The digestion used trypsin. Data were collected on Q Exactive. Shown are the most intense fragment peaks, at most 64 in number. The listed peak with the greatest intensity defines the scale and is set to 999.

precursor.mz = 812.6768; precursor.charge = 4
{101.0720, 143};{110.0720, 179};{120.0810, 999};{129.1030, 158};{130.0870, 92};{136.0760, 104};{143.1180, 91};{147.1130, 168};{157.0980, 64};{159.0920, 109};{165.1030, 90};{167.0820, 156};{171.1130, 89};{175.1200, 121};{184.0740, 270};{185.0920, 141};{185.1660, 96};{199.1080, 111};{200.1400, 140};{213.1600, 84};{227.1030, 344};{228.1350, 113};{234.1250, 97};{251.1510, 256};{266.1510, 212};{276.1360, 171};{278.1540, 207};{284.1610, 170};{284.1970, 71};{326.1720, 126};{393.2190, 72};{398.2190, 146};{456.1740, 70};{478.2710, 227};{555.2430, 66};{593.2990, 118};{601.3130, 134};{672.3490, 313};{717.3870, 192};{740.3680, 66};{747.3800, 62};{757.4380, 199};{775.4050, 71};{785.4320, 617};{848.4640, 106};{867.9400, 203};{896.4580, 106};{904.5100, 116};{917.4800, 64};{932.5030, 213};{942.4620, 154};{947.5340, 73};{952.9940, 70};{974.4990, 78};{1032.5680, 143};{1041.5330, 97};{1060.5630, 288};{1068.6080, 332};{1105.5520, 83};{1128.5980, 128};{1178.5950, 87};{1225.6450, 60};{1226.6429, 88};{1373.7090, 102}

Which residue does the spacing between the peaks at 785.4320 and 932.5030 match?
The gap is 147.0710, which matches phenylalanine (F), residue mass 147.0684.

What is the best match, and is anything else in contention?
  FRAPEALFQPSVLGLESGGIHVTTFN(deam)SIMK - 0.99

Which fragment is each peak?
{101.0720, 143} immonium Q;{110.0720, 179} immonium H;{120.0810, 999} immonium F;{129.1030, 158} y1-H2O;{130.0870, 92} y1-NH3;{136.0760, 104} ?;{143.1180, 91} internal-LG-CO;{147.1130, 168} y1;{157.0980, 64} internal-PS-CO;{159.0920, 109} ?;{165.1030, 90} ?;{167.0820, 156} internal-PS-H2O;{171.1130, 89} internal-LG;{175.1200, 121} ?;{184.0740, 270} ?;{185.0920, 141} internal-PS;{185.1660, 96} internal-VL-CO;{199.1080, 111} internal-PE-CO;{200.1400, 140} ?;{213.1600, 84} internal-VL;{227.1030, 344} internal-PE;{228.1350, 113} internal-GGI;{234.1250, 97} ?;{251.1510, 256} internal-IH;{266.1510, 212} internal-PSV-H2O;{276.1360, 171} internal-FQ;{278.1540, 207} y2;{284.1610, 170} internal-PSV;{284.1970, 71} internal-LGL;{326.1720, 126} ?;{393.2190, 72} b7 2+;{398.2190, 146} ?;{456.1740, 70} ?;{478.2710, 227} y4;{555.2430, 66} ?;{593.2990, 118} y5;{601.3130, 134} b5;{672.3490, 313} b6;{717.3870, 192} ?;{740.3680, 66} y6;{747.3800, 62} ?;{757.4380, 199} a7;{775.4050, 71} ?;{785.4320, 617} b7;{848.4640, 106} ?;{867.9400, 203} y16 2+;{896.4580, 106} y17 2+;{904.5100, 116} a8;{917.4800, 64} ?;{932.5030, 213} b8;{942.4620, 154} y8;{947.5340, 73} ?;{952.9940, 70} y18 2+;{974.4990, 78} ?;{1032.5680, 143} a9;{1041.5330, 97} y9;{1060.5630, 288} b9;{1068.6080, 332} ?;{1105.5520, 83} ?;{1128.5980, 128} ?;{1178.5950, 87} y10;{1225.6450, 60} ?;{1226.6429, 88} b11-H2O;{1373.7090, 102} ?

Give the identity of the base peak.
m/z 120.0810 corresponds to immonium F, i.e. the immonium ion of phenylalanine.